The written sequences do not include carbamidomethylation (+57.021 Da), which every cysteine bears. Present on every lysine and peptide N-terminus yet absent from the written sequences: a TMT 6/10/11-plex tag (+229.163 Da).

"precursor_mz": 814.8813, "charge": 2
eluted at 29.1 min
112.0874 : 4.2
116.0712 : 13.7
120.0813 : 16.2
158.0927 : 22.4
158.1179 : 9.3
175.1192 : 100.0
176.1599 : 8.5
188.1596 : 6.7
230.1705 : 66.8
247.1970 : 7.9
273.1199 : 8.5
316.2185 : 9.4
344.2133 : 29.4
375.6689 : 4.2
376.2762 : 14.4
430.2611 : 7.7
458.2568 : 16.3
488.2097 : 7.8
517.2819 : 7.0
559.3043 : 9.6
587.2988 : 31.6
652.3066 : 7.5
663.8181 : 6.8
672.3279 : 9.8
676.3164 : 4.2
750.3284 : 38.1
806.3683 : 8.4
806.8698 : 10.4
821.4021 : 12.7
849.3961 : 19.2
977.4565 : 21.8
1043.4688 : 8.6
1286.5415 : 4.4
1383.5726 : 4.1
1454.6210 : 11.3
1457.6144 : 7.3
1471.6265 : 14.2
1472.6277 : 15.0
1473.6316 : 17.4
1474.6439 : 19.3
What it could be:
1) NNEM(+31.99)VQFNTDR, 90%
Mods: dioxidation on M4 | Chemical formula: C63[13C]4H106N19[15N]O25S | Calculated monoisotopic mass: 1627.7463 Da | Precursor mass error: +1.1 ppm | Share of listed intensity explained: 70% | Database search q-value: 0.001 | From protein: Myotilin (Myot, Q9JIF9) | Protein positions: 383-393 | Order taken from the database: F7-D10
Peak assignments: 175.1192 (y_1), 652.3066 (y_5), 344.2133 (b_1), 458.2568 (b_2), 587.2988 (b_3), 750.3284 (b_4), 849.3961 (b_5), 977.4565 (b_6), 158.0927 (y_1-NH3), 273.1199 (y_2-NH3), 488.2097 (y_4-NH3), 316.2185 (a_1), 430.2611 (a_2), 559.3043 (a_3), 821.4021 (a_5), 806.3683 (p-NH3^2), 112.0874 (R-NH3 immonium), 120.0813 (F immonium), 230.1705 (whole tag), 806.8698 (p-NH3^2 13C)

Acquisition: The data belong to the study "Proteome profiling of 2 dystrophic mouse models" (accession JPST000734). The analysed material came from Mus musculus. Experimental condition: strain: C57BL/6 background; material: tibialis anterior muscle; health: mixed: healthy and Duchenne muscular dystrophy models; time: 16 weeks of age; multiplexed genotypes: wild type, mdx, mdx52 (3 mice each); fraction: IEF fraction 36. Enzymatic digestion was performed using trypsin. The spectra come from Q Exactive, and fragmentation was by HCD.